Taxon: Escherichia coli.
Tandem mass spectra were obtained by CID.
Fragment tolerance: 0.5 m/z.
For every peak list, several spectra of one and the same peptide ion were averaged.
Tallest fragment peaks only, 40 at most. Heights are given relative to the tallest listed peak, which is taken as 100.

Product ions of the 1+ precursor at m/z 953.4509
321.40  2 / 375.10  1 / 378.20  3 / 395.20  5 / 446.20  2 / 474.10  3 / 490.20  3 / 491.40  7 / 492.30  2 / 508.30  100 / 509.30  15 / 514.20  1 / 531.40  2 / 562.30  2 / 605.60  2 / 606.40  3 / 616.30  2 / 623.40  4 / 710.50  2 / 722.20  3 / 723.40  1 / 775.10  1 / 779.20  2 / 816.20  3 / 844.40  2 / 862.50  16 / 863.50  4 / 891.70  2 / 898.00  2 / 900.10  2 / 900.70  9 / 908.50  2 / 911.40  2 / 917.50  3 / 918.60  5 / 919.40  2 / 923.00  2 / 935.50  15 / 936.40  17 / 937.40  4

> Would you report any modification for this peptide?
Yep: carbamidomethylation on C2.

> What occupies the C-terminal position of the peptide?
The residue is arginine (R).

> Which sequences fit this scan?
AC(+57.02)VDIGYR (confidence 0.99)

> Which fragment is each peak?
508.30 = y4; 509.30 = y4 13C; 935.50 = precursor-18; 936.40 = precursor-17

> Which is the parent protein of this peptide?
Biotin carboxylase (accC, P24182), residues 263 to 270.

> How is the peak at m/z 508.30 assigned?
m/z 508.30, ion y4, the last 4 residues (IGYR), charge 1+.